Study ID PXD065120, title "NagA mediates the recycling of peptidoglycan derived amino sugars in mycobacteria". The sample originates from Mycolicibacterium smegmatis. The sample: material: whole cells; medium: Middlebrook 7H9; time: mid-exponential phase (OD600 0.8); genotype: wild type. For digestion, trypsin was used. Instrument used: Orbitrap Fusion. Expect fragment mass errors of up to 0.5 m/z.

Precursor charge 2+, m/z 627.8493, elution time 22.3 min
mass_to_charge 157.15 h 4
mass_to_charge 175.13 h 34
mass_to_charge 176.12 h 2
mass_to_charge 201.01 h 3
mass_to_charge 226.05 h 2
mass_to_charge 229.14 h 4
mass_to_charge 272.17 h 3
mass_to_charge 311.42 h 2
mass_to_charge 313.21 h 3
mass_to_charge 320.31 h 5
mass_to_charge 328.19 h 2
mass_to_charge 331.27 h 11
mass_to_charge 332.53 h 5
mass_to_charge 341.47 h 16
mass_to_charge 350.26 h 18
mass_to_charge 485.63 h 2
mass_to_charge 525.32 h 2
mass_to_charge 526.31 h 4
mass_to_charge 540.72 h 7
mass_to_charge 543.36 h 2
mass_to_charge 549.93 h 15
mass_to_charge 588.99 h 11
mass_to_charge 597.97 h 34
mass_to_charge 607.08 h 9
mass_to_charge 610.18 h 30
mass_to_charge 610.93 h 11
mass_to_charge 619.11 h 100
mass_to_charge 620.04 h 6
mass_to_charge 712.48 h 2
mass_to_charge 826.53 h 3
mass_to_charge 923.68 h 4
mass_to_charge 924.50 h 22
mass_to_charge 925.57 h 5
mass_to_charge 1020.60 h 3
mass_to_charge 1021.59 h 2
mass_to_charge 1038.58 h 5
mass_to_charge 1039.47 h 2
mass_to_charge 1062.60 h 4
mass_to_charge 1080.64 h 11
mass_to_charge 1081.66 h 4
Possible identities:
- EVVLDRPDRR: near certain, 99%
Modified residues: none
Chemical formula: C52H91N19O17
Precursor mass error: +0.0 ppm
Explained intensity: 61%
Backbone bonds with an ion: 6 of 9
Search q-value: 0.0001
Observed mass: 1253.684 Da
Assigned peaks: 157.15 y1-H2O | 175.13 y1 | 201.01 a2 | 229.14 b2 | 313.21 y2-H2O | 328.19 b3 | 331.27 y2 | 341.47 y5-H2O++ | 350.26 y5++ | 525.32 y4-H2O | 526.31 y4-NH3 | 543.36 y4 | 619.11 parent-H2O++ | 712.48 b6 | 924.50 b8 | 925.57 b8 13C | 1062.60 b9-H2O | 1080.64 b9 | 1081.66 b9 13C